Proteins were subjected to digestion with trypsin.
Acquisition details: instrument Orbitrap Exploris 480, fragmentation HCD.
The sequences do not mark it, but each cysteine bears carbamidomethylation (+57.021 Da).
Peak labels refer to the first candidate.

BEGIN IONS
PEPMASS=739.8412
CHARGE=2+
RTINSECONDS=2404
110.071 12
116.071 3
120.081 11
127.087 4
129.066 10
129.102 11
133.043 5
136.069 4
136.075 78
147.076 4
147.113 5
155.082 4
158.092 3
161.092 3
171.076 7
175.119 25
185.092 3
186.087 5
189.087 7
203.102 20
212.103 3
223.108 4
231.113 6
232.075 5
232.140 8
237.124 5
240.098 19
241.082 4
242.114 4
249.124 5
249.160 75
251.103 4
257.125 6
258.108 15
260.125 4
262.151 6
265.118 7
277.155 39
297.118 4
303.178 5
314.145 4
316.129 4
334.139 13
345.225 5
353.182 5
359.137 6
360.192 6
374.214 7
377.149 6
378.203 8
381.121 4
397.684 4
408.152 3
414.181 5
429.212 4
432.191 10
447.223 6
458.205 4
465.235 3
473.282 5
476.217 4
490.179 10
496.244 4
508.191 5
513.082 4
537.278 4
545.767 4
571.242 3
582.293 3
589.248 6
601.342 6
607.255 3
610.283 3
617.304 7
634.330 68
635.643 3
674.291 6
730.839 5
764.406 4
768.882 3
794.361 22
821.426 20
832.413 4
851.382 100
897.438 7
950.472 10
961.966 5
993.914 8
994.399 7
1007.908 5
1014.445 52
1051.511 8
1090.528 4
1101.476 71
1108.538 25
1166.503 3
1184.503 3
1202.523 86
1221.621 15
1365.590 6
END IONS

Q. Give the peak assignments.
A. Imm-C(cam) at 133.043, Imm-Y at 136.075, y1-NH3 at 158.092, internal-TS-CO at 161.092, internal-TS-H2O at 171.076, y1 at 175.119, internal-TS at 189.087, internal-SY-CO at 223.108, internal-YT-CO at 237.124, a2 at 249.160, internal-SY at 251.103, internal-YT at 265.118, b2 at 277.155, y2 at 303.178, b3-H2O at 360.192, y3 at 374.214, b3 at 378.203, internal-YGC at 381.121, y6(2+) at 397.684, b4-H2O at 447.223, b4 at 465.235, y4 at 537.278, b5-H2O at 610.283, y5-NH3 at 617.304, y5 at 634.330, y11-H2O(2+) at 674.291, parent-H2O(2+) at 730.839, y6 at 794.361, y7 at 851.382, y8 at 1014.445, y9 at 1101.476, y10 at 1202.523, y11 at 1365.590

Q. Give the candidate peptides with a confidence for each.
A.
- LYTSYGCPYAQR: 99%
Further peaks fit a co-eluting peptide: EQLGTEGYQQIGR [z=2] - y2 at 232.140, b2 at 258.108, y3 at 345.225, y4 at 473.282, y5 at 601.342, y6 at 764.406, y7 at 821.426, y8 at 950.472, y9 at 1051.511, y10 at 1108.538, y11 at 1221.621